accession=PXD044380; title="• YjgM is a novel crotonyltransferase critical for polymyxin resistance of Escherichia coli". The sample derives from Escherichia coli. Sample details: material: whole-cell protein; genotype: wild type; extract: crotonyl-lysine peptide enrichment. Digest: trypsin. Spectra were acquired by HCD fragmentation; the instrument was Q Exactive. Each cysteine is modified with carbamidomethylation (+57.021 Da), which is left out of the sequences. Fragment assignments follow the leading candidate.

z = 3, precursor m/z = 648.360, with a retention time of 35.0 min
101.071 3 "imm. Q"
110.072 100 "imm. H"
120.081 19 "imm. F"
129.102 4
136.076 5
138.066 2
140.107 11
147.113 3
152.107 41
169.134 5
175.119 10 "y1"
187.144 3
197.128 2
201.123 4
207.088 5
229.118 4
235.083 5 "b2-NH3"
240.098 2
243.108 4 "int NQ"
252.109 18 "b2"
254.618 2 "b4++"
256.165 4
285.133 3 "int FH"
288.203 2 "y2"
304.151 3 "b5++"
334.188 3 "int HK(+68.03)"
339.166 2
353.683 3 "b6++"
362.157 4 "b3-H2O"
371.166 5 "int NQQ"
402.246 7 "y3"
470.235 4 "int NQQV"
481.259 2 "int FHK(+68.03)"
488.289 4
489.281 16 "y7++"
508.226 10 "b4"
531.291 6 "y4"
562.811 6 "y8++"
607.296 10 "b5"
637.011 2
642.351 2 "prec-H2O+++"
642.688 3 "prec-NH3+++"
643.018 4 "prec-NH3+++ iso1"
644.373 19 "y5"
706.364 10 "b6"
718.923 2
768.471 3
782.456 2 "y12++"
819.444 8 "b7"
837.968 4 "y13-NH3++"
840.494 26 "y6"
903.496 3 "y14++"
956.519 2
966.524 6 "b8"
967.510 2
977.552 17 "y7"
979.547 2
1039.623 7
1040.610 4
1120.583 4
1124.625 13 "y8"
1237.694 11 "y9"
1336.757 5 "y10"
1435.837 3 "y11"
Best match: HNQQVVLFHK(+68.03)LENLR (confidence 0.99)
Modified residues: crotonylation on K10; Calculated mass: 1942.0537 Da; Intensity explained: 75%; Protein match: Dual-action ribosomal maturation protein DarP (darP, P0A8X1); Neutral mass: 1942.058 Da